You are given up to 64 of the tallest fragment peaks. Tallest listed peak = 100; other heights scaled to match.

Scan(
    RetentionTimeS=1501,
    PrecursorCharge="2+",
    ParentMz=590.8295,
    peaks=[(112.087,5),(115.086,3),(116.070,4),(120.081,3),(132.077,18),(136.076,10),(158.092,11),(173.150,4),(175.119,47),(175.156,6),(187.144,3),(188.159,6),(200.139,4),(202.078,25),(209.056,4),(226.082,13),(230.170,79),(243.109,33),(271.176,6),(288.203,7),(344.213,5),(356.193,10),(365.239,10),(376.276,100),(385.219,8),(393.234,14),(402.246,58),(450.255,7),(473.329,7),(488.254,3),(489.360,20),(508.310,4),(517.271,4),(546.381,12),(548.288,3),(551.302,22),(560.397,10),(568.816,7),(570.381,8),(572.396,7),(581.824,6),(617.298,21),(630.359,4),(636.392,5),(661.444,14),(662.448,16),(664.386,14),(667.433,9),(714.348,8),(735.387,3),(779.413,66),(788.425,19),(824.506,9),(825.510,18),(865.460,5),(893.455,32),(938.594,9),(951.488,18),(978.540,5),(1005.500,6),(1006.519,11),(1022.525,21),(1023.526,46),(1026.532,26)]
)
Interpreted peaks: [(175.119, "y1"), (288.203, "y2"), (402.246, "y3"), (517.271, "y4"), (630.359, "y5"), (788.425, "y7"), (393.234, "b1"), (450.255, "b2"), (551.302, "b3"), (664.386, "b4"), (779.413, "b5"), (893.455, "b6"), (158.092, "y1-NH3"), (271.176, "y2-NH3"), (385.219, "y3-NH3"), (365.239, "a1"), (636.392, "a4"), (865.460, "a6"), (581.824, "p-H2O²⁺"), (112.087, "imm(R-NH3)"), (136.076, "imm(Y)"), (230.170, "intact tag")]
Peptide call: [TMT6plex]-YGTLDNLR, 0.99
Molecular formula: C49[13C]4H86N13[15N]O16
Calculated monoisotopic mass: 1179.6451 Da
Mass error: -0.5 ppm
Cleavages seen: 7 of 7
Order not shown by the fragments: none
Probable co-eluting peptide: [TMT6plex]-EEEPPPPPPPPK[TMT6plex] (3+), giving y1 376.276, y2 473.329, b2 488.254, y3 570.381, b3 617.298, y4 667.433, b4 714.348

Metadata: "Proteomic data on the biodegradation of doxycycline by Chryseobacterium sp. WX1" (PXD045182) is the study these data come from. The origin of the sample is Chryseobacterium sp. P567. A doxycycline-degrading bacterium, Chryseobacterium sp. WX1, was studied to understand the molecular basis of doxycycline degradation. Cells were grown in triplicate in degradation medium with or without doxycycline (50 mg/L) for 24 h, and proteomes were compared by TMT-labelled quantitative proteomics, with the pooled TMT sample fractionated into 14 runs. Recorded for this sample: strain: WX1; material: cells; time: 24 h; medium: doxycycline degradation medium. The protease used was trypsin. MS/MS on Orbitrap Exploris 480, fragmentation by HCD.